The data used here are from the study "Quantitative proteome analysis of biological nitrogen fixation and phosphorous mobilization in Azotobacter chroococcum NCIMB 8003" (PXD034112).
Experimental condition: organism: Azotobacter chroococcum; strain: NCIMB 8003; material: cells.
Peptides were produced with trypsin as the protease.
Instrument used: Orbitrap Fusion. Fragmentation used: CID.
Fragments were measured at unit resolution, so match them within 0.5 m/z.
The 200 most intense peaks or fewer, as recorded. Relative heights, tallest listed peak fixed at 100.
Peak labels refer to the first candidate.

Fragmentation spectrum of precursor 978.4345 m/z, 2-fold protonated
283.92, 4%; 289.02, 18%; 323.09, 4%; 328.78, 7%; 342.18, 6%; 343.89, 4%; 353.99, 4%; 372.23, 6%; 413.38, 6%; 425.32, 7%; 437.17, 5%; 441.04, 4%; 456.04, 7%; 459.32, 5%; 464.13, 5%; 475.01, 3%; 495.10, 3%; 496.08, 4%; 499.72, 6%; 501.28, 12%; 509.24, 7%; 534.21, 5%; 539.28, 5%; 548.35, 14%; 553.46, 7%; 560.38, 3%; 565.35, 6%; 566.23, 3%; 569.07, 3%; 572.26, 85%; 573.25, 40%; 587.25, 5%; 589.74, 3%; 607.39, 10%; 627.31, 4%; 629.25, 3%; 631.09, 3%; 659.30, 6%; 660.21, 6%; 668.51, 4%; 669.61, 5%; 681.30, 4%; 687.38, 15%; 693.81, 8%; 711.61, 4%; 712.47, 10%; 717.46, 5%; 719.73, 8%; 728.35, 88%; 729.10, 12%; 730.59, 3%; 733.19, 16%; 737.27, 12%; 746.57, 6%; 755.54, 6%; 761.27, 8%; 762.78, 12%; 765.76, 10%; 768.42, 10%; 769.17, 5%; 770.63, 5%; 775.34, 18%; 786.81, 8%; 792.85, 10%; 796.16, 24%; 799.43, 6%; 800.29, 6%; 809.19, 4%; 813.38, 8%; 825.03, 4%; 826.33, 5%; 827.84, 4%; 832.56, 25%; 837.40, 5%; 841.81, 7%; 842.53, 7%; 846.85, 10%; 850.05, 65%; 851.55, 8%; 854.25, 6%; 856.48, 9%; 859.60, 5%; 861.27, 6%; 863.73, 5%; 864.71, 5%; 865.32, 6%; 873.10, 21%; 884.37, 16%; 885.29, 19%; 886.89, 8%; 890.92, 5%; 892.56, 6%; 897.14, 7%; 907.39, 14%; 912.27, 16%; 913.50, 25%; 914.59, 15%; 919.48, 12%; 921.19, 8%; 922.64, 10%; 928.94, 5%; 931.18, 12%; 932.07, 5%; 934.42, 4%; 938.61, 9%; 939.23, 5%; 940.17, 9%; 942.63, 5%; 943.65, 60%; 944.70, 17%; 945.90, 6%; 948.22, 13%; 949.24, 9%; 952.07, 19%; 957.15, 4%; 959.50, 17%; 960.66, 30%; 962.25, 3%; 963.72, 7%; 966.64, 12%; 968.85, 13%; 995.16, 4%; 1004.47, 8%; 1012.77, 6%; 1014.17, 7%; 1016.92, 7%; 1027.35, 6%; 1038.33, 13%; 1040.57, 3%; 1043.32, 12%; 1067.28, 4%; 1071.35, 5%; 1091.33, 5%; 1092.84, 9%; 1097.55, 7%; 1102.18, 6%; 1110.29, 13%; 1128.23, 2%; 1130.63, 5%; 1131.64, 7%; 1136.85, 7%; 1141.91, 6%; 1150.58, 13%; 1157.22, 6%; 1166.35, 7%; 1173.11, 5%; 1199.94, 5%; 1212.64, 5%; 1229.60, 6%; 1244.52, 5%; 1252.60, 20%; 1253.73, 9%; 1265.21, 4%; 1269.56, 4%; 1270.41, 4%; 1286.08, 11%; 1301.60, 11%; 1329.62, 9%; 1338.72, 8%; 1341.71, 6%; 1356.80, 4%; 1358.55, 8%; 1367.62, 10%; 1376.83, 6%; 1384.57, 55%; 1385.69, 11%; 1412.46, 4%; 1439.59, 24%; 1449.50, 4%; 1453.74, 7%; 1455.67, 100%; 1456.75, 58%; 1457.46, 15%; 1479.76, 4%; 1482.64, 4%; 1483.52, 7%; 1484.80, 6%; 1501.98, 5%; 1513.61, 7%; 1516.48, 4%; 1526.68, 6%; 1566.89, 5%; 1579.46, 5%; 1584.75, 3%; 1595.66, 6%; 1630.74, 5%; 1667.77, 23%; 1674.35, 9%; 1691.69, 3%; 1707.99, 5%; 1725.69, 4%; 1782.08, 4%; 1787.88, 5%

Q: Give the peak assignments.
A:
- 289.02: y3 +GGR
- 572.26: y5 +PW
- 687.38: y6 +D
- 1043.32: y9 +NNQ
- 1130.63: y10 +S
- 1244.52: y11 +N
- 1301.60: y12 +G
- 1358.55: y13 +G
- 1455.67: y14 +P
- 728.35: y14++
- 1584.75: y15 +E
- 792.85: y15++
- 850.05: y16++ +N
- 372.23: b3 +AWN
- 501.28: b4 +E
- 712.47: b7 +PGG
- 826.33: b8 +N
- 913.50: b9 +S
- 1027.35: b10 +N
- 1269.56: b12 +NQ
- 1384.57: b13 +D
- 1667.77: b15 +PW
- 1252.60: b12-NH3
- 1367.62: b13-NH3
- 627.31: a6
- 573.25: y5 M+1
- 914.59: b9 M+1
- 1253.73: b12-NH3 M+1
- 1270.41: b12 M+1
- 1385.69: b13 M+1
- 1456.75: y14 M+1

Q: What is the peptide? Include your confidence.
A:
  AWNEPGGNSNNQDPWGGR, probability 99%

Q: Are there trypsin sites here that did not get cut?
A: It has none.

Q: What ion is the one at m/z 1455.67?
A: The ion y14 gives the peak at m/z 1455.67; it corresponds to the last 14 residues (PGGNSNNQDPWGGR), charge 1+.

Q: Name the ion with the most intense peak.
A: Ion: y14. m/z: 1455.67. Corresponds to the last 14 residues (PGGNSNNQDPWGGR), charge 1+.

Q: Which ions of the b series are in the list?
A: b3, b4, b7, b8, b9, b10, b12, b13 and b15.